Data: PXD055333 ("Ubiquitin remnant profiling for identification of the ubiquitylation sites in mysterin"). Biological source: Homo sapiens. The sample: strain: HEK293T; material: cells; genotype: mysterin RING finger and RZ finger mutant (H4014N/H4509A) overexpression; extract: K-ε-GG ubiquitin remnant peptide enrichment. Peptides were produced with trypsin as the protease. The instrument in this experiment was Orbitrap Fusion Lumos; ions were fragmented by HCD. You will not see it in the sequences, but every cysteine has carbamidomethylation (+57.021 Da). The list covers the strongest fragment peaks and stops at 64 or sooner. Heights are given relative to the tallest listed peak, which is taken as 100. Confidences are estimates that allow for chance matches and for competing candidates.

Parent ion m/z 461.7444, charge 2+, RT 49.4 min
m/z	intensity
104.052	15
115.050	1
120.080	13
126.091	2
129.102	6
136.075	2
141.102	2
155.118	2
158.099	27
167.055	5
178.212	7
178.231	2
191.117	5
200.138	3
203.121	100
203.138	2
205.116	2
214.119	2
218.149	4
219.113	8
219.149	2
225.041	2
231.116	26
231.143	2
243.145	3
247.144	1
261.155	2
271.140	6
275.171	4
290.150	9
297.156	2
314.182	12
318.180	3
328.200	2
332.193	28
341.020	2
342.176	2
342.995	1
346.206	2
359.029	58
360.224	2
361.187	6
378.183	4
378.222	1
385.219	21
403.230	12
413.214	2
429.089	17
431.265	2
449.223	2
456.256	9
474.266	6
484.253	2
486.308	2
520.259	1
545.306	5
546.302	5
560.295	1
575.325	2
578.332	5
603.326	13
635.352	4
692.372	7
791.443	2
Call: MVFAAAK[+114.0429]A (confidence 99%)
Formula: C41H67N11O11S
Precursor mass error: +0.0 ppm
Intensity explained: 59%
Backbone bonds with an ion: 6 of 7
Protein match: E3 ubiquitin-protein ligase RNF213 (RNF213, Q63HN8)
Residues: 2962-2969
Organism: Homo sapiens
Neutral mass: 921.474 Da
Residues the ladder does not order: K7-A8
What each peak is:
104.052 → immonium M
120.080 → immonium F
191.117 → int. FA-CO
203.121 → a2
214.119 → int. AAA
219.113 → int. FA
219.149 → int. VF-CO
231.116 → b2
247.144 → int. VF
290.150 → int. FAA
314.182 → y2-H2O
318.180 → int. VFA
332.193 → y2
361.187 → int. FAAA
378.183 → b3
385.219 → y3-H2O
403.230 → y3
449.223 → b4
456.256 → y4-H2O
474.266 → y4
520.259 → b5
545.306 → y5
692.372 → y6
791.443 → y7